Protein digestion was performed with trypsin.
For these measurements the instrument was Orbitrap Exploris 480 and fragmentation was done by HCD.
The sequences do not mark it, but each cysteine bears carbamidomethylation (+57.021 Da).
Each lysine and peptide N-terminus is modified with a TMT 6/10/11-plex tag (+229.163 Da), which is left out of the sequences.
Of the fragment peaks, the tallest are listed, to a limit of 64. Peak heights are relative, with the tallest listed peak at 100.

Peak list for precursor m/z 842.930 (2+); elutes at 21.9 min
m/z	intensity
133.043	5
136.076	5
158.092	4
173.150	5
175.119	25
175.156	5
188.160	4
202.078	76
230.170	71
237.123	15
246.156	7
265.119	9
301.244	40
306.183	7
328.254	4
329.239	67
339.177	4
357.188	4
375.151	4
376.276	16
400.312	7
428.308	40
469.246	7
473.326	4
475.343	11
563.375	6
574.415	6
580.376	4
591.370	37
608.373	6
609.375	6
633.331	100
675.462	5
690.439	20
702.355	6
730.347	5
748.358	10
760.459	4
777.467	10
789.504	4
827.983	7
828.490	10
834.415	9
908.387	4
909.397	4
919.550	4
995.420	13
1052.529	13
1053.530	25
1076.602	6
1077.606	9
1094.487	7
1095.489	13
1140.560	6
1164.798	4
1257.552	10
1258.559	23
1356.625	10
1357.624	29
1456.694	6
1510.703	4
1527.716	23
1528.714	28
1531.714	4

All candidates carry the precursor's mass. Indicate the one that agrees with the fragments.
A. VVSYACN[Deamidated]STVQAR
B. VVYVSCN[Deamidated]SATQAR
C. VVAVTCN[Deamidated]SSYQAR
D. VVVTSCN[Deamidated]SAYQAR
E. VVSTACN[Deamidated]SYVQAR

(B)

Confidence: 0.99
Peak labels:
y6 633.331
tag ion 230.170
b1 329.239
a1 301.244
b2 428.308
b3 591.370
y1 175.119
b4 690.439
y9 995.420
b7 1052.529
y12 1356.625
y11 1257.552
y7 748.358
b5 777.467
precursor-NH3++ 834.415
y10 1094.487
y2 246.156
a2 400.312
a3 563.375
y7-H2O 730.347
imm(C(cam)) 133.043
imm(Y) 136.076
y1-NH3 158.092
internal N[Deamidated]SAT 375.151
y3-NH3 357.188
y8 908.387